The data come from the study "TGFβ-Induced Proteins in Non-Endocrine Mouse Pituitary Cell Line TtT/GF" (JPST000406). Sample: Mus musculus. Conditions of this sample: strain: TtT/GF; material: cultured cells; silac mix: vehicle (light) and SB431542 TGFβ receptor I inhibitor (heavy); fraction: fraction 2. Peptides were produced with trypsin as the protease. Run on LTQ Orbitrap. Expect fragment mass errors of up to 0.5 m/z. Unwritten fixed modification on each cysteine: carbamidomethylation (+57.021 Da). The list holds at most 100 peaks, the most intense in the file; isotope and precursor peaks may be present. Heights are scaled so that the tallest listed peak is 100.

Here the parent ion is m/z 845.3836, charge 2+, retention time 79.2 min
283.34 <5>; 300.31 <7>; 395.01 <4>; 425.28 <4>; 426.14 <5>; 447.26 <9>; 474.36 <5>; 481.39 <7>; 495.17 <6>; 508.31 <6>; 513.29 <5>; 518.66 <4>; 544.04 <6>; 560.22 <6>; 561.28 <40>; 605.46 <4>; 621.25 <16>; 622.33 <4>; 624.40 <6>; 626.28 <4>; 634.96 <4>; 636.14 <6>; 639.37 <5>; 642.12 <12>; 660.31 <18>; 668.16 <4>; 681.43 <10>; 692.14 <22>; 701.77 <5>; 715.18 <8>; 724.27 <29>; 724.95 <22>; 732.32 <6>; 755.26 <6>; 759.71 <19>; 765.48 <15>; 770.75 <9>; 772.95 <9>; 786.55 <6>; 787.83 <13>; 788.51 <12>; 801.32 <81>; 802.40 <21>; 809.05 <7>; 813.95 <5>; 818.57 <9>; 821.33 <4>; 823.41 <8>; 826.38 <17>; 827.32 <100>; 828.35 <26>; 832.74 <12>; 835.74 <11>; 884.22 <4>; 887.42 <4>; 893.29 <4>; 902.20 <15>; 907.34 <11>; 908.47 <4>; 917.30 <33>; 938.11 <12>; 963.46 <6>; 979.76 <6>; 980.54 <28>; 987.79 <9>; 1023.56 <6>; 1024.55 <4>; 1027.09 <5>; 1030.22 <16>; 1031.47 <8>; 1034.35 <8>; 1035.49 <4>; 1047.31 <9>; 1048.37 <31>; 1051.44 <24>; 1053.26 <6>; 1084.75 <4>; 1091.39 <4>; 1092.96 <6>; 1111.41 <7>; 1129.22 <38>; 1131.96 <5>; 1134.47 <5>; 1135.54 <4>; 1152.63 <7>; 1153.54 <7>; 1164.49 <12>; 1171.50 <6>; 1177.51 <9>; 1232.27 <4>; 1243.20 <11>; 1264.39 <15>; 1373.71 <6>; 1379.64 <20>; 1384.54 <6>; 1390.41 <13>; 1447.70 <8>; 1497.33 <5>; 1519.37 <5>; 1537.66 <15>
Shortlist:
1) FYDSEMEQVNFFK(+6) - 99%
Formula: C72[13C]6H106N16O24S
Monoisotopic mass: 1688.7488 Da
Intensity explained: 30%
Backbone bonds with an ion: 11 of 12
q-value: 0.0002
Explained peaks:
* 447.26 = y_3 +FFK(+6)
* 561.28 = y_4 +N
* 660.31 = y_5 +V
* 788.51 = y_6 +Q
* 917.30 = y_7 +E
* 1048.37 = y_8 +M
* 1177.51 = y_9 +E
* 1264.39 = y_10 +S
* 1379.64 = y_11 +D
* 426.14 = b_3 +FYD
* 642.12 = b_5 +SE
* 772.95 = b_6 +M
* 902.20 = b_7 +E
* 1030.22 = b_8 +Q
* 1129.22 = b_9 +V
* 1243.20 = b_10 +N
* 1390.41 = b_11 +F
* 1537.66 = b_12 +F
* 495.17 = b_4-H2O
* 755.26 = b_6-H2O
* 884.22 = b_7-H2O
* 1111.41 = b_9-H2O
* 1519.37 = b_12-H2O